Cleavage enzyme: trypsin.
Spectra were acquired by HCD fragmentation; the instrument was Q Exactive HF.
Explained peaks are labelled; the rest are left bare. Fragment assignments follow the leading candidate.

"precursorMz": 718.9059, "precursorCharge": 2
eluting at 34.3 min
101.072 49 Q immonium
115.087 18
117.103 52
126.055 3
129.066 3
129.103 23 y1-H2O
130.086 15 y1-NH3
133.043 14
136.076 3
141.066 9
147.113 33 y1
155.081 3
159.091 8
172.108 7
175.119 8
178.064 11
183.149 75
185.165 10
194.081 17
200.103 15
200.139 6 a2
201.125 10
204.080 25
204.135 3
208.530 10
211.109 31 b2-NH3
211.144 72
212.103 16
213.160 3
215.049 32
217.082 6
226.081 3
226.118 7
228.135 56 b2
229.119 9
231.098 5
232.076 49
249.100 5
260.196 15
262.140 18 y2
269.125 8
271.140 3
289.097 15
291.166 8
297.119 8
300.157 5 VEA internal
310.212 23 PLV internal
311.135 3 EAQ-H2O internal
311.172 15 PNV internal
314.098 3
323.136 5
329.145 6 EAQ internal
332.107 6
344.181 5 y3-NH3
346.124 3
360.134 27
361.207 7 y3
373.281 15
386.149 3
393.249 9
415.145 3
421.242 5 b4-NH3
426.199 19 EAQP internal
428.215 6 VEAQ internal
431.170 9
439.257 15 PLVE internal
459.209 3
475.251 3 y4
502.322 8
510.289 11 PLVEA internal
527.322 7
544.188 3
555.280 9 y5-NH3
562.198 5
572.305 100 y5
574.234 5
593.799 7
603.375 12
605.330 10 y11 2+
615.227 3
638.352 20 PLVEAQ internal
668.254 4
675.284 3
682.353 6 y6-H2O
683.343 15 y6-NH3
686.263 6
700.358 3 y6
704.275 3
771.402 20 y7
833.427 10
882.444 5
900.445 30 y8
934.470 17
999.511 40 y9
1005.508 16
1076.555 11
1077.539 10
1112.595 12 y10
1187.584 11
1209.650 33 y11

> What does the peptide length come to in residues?
The peptide is 13 residues long.

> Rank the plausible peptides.
  VQPLVEAQPNVDK | high
Further peaks fit a co-eluting peptide: AC(+57.02)QAATDDTELLK, charge 2, m/z 718.34; its peaks: 232.076 b2; 260.196 y2; 360.134 b3; 373.281 y3; 431.170 b4; 502.322 y4; 603.375 y5; 833.427 y7; 934.470 y8; 1005.508 y9; 1076.555 y10